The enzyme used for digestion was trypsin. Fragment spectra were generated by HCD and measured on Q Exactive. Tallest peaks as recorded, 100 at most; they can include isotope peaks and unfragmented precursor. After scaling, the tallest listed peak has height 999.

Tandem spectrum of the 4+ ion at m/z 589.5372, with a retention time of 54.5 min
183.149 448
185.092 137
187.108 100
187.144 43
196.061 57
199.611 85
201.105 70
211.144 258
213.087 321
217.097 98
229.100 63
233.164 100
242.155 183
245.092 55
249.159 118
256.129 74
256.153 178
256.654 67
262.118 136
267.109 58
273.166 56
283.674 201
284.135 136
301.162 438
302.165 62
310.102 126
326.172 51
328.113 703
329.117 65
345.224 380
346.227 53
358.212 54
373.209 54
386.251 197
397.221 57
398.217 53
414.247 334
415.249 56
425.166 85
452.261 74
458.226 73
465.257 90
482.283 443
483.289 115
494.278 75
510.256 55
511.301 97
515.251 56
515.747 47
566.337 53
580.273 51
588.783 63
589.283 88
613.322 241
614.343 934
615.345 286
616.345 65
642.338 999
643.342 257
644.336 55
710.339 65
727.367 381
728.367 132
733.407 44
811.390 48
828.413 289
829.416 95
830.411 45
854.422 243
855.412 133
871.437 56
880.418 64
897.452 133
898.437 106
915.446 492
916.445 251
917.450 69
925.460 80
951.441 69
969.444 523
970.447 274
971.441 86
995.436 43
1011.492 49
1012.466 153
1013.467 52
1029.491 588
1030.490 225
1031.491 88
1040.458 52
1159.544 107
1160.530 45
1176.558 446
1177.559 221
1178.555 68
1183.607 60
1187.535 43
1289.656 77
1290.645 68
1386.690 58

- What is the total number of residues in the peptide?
  Length: 21 residues.

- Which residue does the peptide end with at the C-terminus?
  Arginine, R.

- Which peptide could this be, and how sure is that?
  SGRLPMPDDPLFNSTNMHGLR (near certain)

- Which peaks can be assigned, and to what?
  b6+ (642.338) | a6+ (614.343) | int. PDD (328.113) | y9+ (1029.491) | b9+ (969.444) | y8+ (915.446) | int. LP-CO (183.149) | y10+ (1176.558) | y4+ (482.283) | b3+ (301.162) | y6+ (727.367) | y3+ (345.224) | b4+ (414.247) | int. PD (213.087) | y7+ (828.413) | a6+ 13C (615.345) | b9+ 13C (970.447) | int. LP (211.144) | b6+ 13C (643.342) | y8+ 13C (916.445) | b8+ (854.422) | y5+ (613.322) | y9+ 13C (1030.490) | y10+ 13C (1177.559) | a4+ (386.251) | b5++ (256.153) | y9-NH3+ (1012.466) | int. PD-CO (185.092) | int. FN (262.118) | b3-NH3+ (284.135) | y6+ 13C (728.367) | y4+ 13C (483.289) | b5+ (511.301) | y7+ 13C (829.416) | y4-NH3+ (465.257) | y9+ 13C2 (1031.491) | b9+ 13C2 (971.441) | int. PDDP (425.166) | b5-NH3+ (494.278) | y8++ (458.226) | int. PM-CO (201.105) | y8+ 13C2 (917.450) | b9-H2O+ (951.441) | y10+ 13C2 (1178.555) | b5++ 13C (256.654) | int. PDD 13C (329.117) | y6-NH3+ (710.339) | a6+ 13C2 (616.345) | int. PM (229.100) | b3+ 13C (302.165) | y12+ (1386.690) | b4-NH3+ (397.221) | a3+ (273.166) | b4+ 13C (415.249) | y9++ (515.251) | int. PLF (358.212) | y3+ 13C (346.227) | y9-NH3+ 13C (1013.467) | int. DPL (326.172) | y10-NH3++ (580.273) | y7-NH3+ (811.390)

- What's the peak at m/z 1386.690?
  The m/z 1386.690 peak is y12+, meaning the last 12 residues (PLFNSTNMHGLR), charge 1+.

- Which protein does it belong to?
  Uncharacterized protein (LMXM_09_0010, E9AMK2), residues 6 to 26.